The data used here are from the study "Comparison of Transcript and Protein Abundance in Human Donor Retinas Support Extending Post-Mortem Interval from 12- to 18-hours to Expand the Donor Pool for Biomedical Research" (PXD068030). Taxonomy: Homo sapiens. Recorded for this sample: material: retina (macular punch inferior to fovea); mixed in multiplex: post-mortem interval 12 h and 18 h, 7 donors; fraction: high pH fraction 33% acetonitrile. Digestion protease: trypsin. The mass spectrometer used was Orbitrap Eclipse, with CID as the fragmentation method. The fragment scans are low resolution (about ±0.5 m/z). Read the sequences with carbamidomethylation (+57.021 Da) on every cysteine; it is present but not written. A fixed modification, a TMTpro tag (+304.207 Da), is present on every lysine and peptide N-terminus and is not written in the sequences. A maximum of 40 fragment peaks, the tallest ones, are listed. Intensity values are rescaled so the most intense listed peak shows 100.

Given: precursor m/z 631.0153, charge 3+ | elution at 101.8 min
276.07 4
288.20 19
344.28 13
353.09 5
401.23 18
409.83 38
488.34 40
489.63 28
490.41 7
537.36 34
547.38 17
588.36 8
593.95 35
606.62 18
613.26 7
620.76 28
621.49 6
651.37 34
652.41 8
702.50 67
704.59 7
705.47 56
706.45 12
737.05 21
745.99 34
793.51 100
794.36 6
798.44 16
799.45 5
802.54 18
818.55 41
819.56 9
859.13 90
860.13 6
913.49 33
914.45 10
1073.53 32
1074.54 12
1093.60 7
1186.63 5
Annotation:
288.20	y2
401.23	y3
488.34	y4
651.37	y5
798.44	y6
913.49	y7
1073.53	y8
537.36	y8^2
1186.63	y9
593.95	y9^2
705.47	b4
818.55	b5
409.83	b5^2
489.63	b6^2
1093.60	b7
547.38	b7^2
620.76	b8^2
702.50	b9^2
745.99	b10^2
802.54	b11^2
859.13	b12^2
588.36	b3-H2O
737.05	b10-H2O^2
793.51	b11-H2O^2
652.41	y5 13C
706.45	b4 13C
799.45	y6 13C
819.56	b5 13C
914.45	y7 13C
1074.54	y8 13C
Proposed sequence: SITVICDFYSLIR
Confidence: very high
Theoretical neutral mass: 1890.0246 Da | Precursor error: -0.3 ppm | Intensity explained: 92% | Bond coverage: 9 of 12 | Measured neutral mass: 1890.024 Da | Order not fixed by the main ion series: S1-V4